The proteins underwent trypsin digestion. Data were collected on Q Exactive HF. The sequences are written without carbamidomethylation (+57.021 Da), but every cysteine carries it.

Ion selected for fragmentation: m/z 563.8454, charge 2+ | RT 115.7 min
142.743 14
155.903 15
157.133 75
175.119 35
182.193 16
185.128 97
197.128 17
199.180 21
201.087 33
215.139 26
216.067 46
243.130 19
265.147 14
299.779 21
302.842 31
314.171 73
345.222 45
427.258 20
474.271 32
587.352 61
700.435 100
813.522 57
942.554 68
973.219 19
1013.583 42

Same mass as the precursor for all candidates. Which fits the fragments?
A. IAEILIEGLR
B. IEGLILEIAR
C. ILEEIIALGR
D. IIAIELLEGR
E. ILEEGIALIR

A. Per candidate, the matched b and y ions number 11 for A, 3 for B, 3 for C, 4 for D and 2 for E.

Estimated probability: 0.99
Peak annotations:
- y_1, 175.119
- y_3, 345.222
- y_4, 474.271
- y_5, 587.352
- y_6, 700.435
- y_7, 813.522
- y_8, 942.554
- y_9, 1013.583
- b_2, 185.128
- b_3, 314.171
- b_4, 427.258
- a_2, 157.133
- internal-AE, 201.087